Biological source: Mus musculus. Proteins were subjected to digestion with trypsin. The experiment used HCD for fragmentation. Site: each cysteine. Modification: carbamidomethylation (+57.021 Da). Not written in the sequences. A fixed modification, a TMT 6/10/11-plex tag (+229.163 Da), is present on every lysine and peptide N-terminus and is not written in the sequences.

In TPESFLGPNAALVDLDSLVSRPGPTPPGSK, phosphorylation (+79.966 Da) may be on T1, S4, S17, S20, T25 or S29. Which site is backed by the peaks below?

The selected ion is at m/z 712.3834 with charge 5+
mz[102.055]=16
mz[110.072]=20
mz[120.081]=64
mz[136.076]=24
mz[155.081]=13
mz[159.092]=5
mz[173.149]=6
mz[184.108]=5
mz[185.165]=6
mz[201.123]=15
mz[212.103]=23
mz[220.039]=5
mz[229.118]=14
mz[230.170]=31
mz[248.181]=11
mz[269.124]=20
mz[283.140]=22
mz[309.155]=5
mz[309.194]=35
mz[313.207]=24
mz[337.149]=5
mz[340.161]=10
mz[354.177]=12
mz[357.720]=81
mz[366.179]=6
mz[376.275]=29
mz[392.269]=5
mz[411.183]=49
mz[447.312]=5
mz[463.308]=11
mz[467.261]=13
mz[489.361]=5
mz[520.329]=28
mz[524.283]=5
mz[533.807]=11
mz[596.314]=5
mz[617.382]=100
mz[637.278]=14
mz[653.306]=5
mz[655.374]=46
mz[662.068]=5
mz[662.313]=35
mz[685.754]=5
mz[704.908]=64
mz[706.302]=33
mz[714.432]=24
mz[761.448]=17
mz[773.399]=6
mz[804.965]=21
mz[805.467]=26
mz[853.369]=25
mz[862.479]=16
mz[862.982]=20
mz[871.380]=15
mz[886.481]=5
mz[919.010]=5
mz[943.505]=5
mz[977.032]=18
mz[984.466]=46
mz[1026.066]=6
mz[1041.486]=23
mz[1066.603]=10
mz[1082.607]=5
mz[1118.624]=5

Looking at b1 at 411.183 and b3 at 637.278, the match is with T1, not with S4. On the basis of b1 at 411.183, b6 at 984.466 and b7 at 1041.486, the site that fits is T1, not S17. T1 fits b1 at 411.183, y11++ at 655.374 and y12++ at 704.908; the alternative, S20, fails to. The modification is assigned to T1: T(ph)PESFLGPNAALVDLDSLVSRPGPTPPGSK.

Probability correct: 0.99
Peak identities: 102.055 (imm E), 120.081 (imm F), 155.081 (GP internal), 184.108 (PN-CO internal), 201.123 (SL internal), 212.103 (PN internal), 229.118 (DL internal), 230.170 (cleaved tag), 269.124 (GPN internal), 283.140 (PNA internal), 309.194 (y4++), 340.161 (GPNA internal), 354.177 (PNAA internal), 357.720 (y5++), 376.275 (y1), 411.183 (b1), 463.308 (y2), 467.261 (PNAAL internal), 520.329 (y3), 533.807 (y9++), 617.382 (y4), 637.278 (b3), 655.374 (y11++), 704.908 (y12++), 706.302 (b4-H2O), 714.432 (y5), 761.448 (y13++), 773.399 (b5-H3PO4), 804.965 (y14++), 805.467 (y14++ M+1), 853.369 (b5-H2O), 862.479 (y15++), 862.982 (y15++ M+1), 871.380 (b5), 886.481 (b6-H3PO4), 943.505 (b7-H3PO4), 984.466 (b6), 1026.066 (y18++), 1041.486 (b7), 1066.603 (y9), 1082.607 (y19++)